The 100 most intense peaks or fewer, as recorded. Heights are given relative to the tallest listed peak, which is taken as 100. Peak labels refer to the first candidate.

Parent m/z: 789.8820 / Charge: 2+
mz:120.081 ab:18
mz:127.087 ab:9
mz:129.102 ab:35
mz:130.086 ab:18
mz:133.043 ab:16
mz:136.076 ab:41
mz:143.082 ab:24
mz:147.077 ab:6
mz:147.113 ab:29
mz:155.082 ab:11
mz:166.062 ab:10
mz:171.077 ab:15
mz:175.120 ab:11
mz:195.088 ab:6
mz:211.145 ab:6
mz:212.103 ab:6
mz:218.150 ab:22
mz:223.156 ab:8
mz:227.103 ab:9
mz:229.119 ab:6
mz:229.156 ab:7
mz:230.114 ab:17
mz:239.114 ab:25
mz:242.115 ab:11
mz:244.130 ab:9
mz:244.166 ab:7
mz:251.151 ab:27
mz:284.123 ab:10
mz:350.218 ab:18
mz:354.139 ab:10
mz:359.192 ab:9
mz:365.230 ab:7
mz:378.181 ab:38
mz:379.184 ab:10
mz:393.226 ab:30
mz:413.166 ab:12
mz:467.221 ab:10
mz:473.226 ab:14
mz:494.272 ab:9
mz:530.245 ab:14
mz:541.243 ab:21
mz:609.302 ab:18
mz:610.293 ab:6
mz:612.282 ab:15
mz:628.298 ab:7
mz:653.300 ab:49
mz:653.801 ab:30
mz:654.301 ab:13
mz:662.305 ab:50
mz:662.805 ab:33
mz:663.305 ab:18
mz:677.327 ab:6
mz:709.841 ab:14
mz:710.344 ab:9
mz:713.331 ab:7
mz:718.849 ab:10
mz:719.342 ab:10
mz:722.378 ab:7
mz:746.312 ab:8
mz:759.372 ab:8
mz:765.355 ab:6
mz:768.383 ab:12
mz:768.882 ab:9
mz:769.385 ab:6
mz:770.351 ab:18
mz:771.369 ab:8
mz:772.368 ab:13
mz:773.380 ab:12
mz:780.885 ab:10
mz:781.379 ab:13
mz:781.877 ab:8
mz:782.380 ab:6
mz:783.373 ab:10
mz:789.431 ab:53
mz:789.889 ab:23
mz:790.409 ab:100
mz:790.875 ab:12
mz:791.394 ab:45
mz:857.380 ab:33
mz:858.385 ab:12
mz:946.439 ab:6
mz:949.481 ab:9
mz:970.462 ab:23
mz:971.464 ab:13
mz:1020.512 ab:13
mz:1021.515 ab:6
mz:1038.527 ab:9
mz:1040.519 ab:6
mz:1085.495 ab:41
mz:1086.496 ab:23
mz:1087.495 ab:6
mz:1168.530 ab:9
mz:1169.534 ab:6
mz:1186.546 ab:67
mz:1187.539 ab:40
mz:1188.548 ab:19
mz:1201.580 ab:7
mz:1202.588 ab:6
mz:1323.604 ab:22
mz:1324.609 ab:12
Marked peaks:
- y1-H2O, 129.102
- y1-NH3, 130.086
- Imm-C(cam), 133.043
- Imm-Y, 136.076
- b1, 143.082
- y1, 147.113
- internal GTA-H2O, 212.103
- y2, 218.150
- internal IH-CO, 223.156
- internal DL, 229.119
- internal GTA, 230.114
- internal HT, 239.114
- internal IH, 251.151
- internal HTD, 354.139
- internal LSGT, 359.192
- a3, 365.230
- y3, 378.181
- y3 iso1, 379.184
- b3, 393.226
- b4, 494.272
- y4, 541.243
- b5, 609.302
- y5, 612.282
- y12-H2O^2, 653.300
- y12-H2O^2 iso1, 653.801
- y12-H2O^2 iso2, 654.301
- y12^2, 662.305
- y12^2 iso1, 662.805
- y12^2 iso2, 663.305
- y13-H2O^2, 709.841
- y13-H2O^2 iso1, 710.344
- y6, 713.331
- y13^2, 718.849
- b6, 722.378
- y7, 770.351
- precursor-H2O^2, 780.885
- precursor-NH3^2, 781.379
- precursor-NH3^2 iso1, 781.877
- precursor-NH3^2 iso2, 782.380
- precursor^2, 789.889
- y8, 857.380
- y8 iso1, 858.385
- b9-H2O, 949.481
- y9, 970.462
- y9 iso1, 971.464
- b10-H2O, 1020.512
- b10-H2O iso1, 1021.515
- b10, 1038.527
- y10, 1085.495
- y10 iso1, 1086.496
- y10 iso2, 1087.495
- y11-H2O, 1168.530
- y11-H2O iso1, 1169.534
- y11, 1186.546
- y11 iso1, 1187.539
- y11 iso2, 1188.548
- b11, 1201.580
- b11 iso1, 1202.588
- y12, 1323.604
- y12 iso1, 1324.609
Top candidate: (+43.01)-VIHTDLSGTAYC(+57.02)AK (confidence 90%)
Modified residues: carbamylation on the N-terminus and carbamidomethylation on C12
Formula: C67H107N19O23S
Calculated mass: 1577.7508 Da
Cleavages seen: 13 of 13
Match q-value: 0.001
Protein: L-xylulose reductase (LXR1, A0ABP0BAT8)
Observed mass: 1577.749 Da

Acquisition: Taxonomy: Sporothrix sp. EVs lyophilized, bead-lysed in 8 M urea, reduced (DTT), alkylated (iodoacetamide), trypsin-digested, stage-tip desalted; nanoLC C18 90-min gradient on Orbitrap Exploris 480, DDA with HCD. The peptides result from digestion with trypsin. Data were collected with HCD fragmentation on Orbitrap Exploris 480.